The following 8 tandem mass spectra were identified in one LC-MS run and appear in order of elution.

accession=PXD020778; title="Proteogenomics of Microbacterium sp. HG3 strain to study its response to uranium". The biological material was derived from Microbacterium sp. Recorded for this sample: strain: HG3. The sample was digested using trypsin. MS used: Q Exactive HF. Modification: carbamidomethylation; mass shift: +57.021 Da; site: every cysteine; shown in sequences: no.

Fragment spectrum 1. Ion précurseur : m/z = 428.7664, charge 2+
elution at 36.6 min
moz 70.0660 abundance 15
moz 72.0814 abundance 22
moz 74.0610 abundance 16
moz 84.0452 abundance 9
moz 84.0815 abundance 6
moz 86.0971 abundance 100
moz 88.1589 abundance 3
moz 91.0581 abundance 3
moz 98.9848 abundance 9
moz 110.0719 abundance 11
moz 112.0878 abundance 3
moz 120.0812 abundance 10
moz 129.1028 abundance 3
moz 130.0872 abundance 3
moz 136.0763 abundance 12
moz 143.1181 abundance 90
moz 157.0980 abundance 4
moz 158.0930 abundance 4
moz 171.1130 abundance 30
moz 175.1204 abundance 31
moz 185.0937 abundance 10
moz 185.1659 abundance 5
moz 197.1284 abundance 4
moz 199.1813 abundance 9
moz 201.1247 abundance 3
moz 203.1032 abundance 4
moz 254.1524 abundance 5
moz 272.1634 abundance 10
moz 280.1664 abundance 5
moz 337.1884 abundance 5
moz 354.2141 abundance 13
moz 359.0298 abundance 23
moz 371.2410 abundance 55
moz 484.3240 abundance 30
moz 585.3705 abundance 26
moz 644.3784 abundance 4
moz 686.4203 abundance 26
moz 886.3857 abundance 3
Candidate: GLTTLPVR [very strong, 99%]
Elemental formula: C38H69N11O11 | Calculated mass: 855.5178 Da | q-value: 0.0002 | Stretches of unproven order: G1-L2, P6-V7
Ions assigned: imm P = 70.0660 | imm V = 72.0814 | imm T = 74.0610 | imm L/I = 86.0971 | imm R-NH3 = 112.0878 | a2 = 143.1181 | y1-NH3 = 158.0930 | b2 = 171.1130 | y1 = 175.1204 | int TT-H2O = 185.0937 | int PV = 197.1284 | int TT = 203.1032 | b3-H2O = 254.1524 | b3 = 272.1634 | y3-NH3 = 354.2141 | y3 = 371.2410 | y4 = 484.3240 | y5 = 585.3705 | y6 = 686.4203

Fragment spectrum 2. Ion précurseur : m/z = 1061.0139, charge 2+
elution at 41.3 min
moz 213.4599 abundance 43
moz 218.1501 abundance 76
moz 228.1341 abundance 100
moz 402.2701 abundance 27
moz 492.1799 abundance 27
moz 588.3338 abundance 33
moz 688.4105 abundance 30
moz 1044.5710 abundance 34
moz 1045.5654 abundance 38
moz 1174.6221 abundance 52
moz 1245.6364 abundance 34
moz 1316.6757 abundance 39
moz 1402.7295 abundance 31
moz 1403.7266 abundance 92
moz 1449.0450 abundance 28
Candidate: VQTDQM(ox)SAAETQQVGEALAK [strong, 90%]
Elemental formula: C86H145N25O35S | Calculated mass: 2120.0056 Da | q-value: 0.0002 | Protein: Protein-export membrane protein SecF (secF, A0AAD3ZZW4) | Stretches of unproven order: V1-Q2, T3-M6, S7-E10, T11-V14, G15-E16, A17-L18, A19-K20
Ions assigned: y2 = 218.1501 | b2 = 228.1341 | y4 = 402.2701 | y6 = 588.3338 | y10 = 1044.5710 | y10 13C = 1045.5654 | y14 = 1402.7295

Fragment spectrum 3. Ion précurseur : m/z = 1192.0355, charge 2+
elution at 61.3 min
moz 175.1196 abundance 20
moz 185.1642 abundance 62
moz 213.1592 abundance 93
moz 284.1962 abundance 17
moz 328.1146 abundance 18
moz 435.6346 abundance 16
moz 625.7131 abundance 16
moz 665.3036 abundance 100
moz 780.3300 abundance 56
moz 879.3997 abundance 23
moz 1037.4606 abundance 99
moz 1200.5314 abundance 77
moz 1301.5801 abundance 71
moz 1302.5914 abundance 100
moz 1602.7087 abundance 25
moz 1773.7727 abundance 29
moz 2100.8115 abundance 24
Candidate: IVAPDDGNGGWTYGTVDGTCTAR [strong, 90%]
Elemental formula: C100H151N29O37S | Calculated mass: 2382.0546 Da | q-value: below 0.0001 | Stretches of unproven order: I1-V2, P4-W11, G14-T15, G18-A22
Ions assigned: y1 = 175.1196 | a2 = 185.1642 | b2 = 213.1592 | b3 = 284.1962 | int PDD = 328.1146 | y6 = 665.3036 | y7 = 780.3300 | y8 = 879.3997 | y10 = 1037.4606 | y11 = 1200.5314 | y12 = 1301.5801 | y12 13C = 1302.5914

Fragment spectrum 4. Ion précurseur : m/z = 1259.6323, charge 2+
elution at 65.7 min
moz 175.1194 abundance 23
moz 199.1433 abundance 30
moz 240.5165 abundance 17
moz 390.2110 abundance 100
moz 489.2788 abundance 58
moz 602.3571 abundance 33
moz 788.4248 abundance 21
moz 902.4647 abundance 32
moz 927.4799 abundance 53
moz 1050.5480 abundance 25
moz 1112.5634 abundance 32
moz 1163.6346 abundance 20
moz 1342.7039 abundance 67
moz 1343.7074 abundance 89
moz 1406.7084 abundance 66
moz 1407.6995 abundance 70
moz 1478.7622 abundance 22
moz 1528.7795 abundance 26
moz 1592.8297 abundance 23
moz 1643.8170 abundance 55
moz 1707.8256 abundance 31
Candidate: VVIGEGEKDNAPM(ox)LFNGEIVGTGR [strong, 90%]
Elemental formula: C108H176N30O37S | Calculated mass: 2517.2533 Da | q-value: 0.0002 | Stretches of unproven order: I3-D9, N10-A11, P12-F15, G17-E18, G21-G23
Ions assigned: y1 = 175.1194 | b2 = 199.1433 | y4 = 390.2110 | y5 = 489.2788 | y6 = 602.3571 | y8 = 788.4248 | y9 = 902.4647 | b9 = 927.4799 | b11 = 1112.5634 | y13-CH4SO = 1342.7039 | y13-CH4SO 13C = 1343.7074 | y13 = 1406.7084

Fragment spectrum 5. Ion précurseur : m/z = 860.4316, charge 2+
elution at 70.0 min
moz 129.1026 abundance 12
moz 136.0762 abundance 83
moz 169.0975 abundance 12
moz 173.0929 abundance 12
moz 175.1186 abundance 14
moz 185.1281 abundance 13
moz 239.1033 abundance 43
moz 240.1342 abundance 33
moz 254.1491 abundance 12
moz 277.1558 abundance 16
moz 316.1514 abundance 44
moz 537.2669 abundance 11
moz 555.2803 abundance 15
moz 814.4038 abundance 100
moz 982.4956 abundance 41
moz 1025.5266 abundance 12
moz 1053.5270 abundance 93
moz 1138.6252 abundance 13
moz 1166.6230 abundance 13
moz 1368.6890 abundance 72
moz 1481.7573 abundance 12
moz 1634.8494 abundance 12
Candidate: TALRDAGEPAALSDLYG [strong, 90%]
Elemental formula: C74H118N20O27 | Calculated mass: 1718.8475 Da | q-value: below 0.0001 | Stretches of unproven order: T1-A2, L3-E8, P9-A10, S13-D14, Y16-G17
Ions assigned: imm Y = 136.0762 | int PA = 169.0975 | b2 = 173.0929 | int AL = 185.1281 | y2 = 239.1033 | int PAA = 240.1342 | int LY = 277.1558 | int LSD = 316.1514 | int PAALSD = 555.2803 | b8 = 814.4038 | b10 = 982.4956 | b11 = 1053.5270 | a12 = 1138.6252 | b12 = 1166.6230 | b14 = 1368.6890 | b15 = 1481.7573

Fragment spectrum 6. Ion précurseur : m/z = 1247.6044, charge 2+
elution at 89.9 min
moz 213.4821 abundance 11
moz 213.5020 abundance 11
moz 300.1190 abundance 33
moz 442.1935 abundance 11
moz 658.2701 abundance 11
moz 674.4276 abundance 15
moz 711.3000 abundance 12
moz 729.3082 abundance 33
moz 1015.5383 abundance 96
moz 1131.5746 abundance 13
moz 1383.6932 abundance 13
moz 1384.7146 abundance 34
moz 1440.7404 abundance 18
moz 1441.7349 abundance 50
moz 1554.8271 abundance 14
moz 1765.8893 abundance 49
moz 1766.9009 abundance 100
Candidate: TDAPSDAAPDLGPGVDPEDLATTLR [strong, 90%]
Elemental formula: C105H168N28O42 | Calculated mass: 2493.1871 Da | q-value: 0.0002 | Stretches of unproven order: T1-A7, P9-L11, P13-D16, P17-D19, L20-R25
Ions assigned: int PSD = 300.1190 | int PSDAA = 442.1935 | b7 = 658.2701 | y6 = 674.4276 | b8-H2O = 711.3000 | b8 = 729.3082 | y9 = 1015.5383 | y13 = 1383.6932 | y14 = 1440.7404 | y17 = 1765.8893 | y17 13C = 1766.9009

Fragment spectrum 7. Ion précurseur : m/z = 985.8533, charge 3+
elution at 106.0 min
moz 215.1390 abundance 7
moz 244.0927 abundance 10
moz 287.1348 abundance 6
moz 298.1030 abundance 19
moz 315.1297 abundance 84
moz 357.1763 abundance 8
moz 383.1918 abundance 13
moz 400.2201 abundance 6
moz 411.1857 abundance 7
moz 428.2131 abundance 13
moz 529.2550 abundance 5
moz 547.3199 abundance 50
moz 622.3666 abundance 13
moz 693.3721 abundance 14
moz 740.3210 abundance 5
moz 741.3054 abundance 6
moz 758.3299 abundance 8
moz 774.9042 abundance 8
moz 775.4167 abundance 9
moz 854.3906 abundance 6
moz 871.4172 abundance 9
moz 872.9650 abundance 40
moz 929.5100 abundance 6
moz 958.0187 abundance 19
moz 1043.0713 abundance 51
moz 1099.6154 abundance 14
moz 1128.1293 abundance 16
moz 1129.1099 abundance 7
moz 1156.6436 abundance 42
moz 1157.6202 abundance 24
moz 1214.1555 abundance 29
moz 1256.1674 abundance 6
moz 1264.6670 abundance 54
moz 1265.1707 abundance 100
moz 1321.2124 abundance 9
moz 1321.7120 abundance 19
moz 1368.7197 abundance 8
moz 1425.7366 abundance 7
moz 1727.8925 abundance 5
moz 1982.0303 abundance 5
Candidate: ANEITDGGLLGGLPVYPVREELDSALTR [very strong, 99%]
Elemental formula: C129H211N35O44 | Calculated mass: 2954.5349 Da | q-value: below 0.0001 | Stretches of unproven order: A1-E3, L10-G11, P14-V15, P17-D23, S24-R28
Ions assigned: int IT = 215.1390 | int NE = 244.0927 | a3 = 287.1348 | b3-NH3 = 298.1030 | b3 = 315.1297 | int NEI = 357.1763 | a4 = 400.2201 | b4-NH3 = 411.1857 | b4 = 428.2131 | b5 = 529.2550 | y5 = 547.3199 | y12++ = 693.3721 | b8-H2O = 740.3210 | b8-NH3 = 741.3054 | b8 = 758.3299 | y13++ = 774.9042 | b9-NH3 = 854.3906 | b9 = 871.4172 | y15++ = 872.9650 | y16++ = 929.5100 | y17++ = 958.0187 | y19++ = 1043.0713 | y20++ = 1099.6154 | y21++ = 1128.1293 | y22++ = 1156.6436 | y23++ = 1214.1555 | y24-NH3++ = 1256.1674 | y24++ = 1264.6670 | y24++ 13C = 1265.1707 | y25++ = 1321.2124 | y25++ 13C = 1321.7120 | y12-NH3 = 1368.7197 | y15-NH3 = 1727.8925

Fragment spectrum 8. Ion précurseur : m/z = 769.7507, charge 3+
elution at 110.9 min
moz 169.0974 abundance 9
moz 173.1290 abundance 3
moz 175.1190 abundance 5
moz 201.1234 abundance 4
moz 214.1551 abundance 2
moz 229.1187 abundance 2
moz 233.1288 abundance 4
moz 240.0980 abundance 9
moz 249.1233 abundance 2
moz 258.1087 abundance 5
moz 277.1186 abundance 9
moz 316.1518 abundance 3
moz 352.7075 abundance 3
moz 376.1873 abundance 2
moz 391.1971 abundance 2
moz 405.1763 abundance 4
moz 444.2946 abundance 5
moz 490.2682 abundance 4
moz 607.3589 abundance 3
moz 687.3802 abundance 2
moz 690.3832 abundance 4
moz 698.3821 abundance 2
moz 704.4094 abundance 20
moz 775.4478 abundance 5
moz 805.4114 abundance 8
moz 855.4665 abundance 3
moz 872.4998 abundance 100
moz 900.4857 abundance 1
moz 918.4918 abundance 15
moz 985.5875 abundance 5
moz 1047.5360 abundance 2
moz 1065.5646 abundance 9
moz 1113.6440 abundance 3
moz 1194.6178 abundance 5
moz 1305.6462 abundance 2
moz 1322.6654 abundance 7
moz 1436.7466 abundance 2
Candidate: KFDVSIDLFEQLPAPYGLVR [very strong, 99%]
Elemental formula: C109H167N25O30 | Calculated mass: 2306.2311 Da | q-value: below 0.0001 | Stretches of unproven order: K1-D3, S5-I6, G17-V19
Ions assigned: int PA = 169.0974 | int SI-CO = 173.1290 | y1 = 175.1190 | int SI = 201.1234 | int ID = 229.1187 | int EQ-H2O = 240.0980 | int FE-CO = 249.1233 | int EQ = 258.1087 | int FE = 277.1186 | int SID = 316.1518 | y6++ = 352.7075 | int DLF = 376.1873 | b3 = 391.1971 | int FEQ = 405.1763 | y4 = 444.2946 | b4 = 490.2682 | y5 = 607.3589 | y6-NH3 = 687.3802 | b6 = 690.3832 | y6 = 704.4094 | y7 = 775.4478 | b7 = 805.4114 | y8-NH3 = 855.4665 | y8 = 872.4998 | b8-H2O = 900.4857 | b8 = 918.4918 | y9 = 985.5875 | b9 = 1065.5646 | y10 = 1113.6440 | b10 = 1194.6178 | b11-NH3 = 1305.6462 | b11 = 1322.6654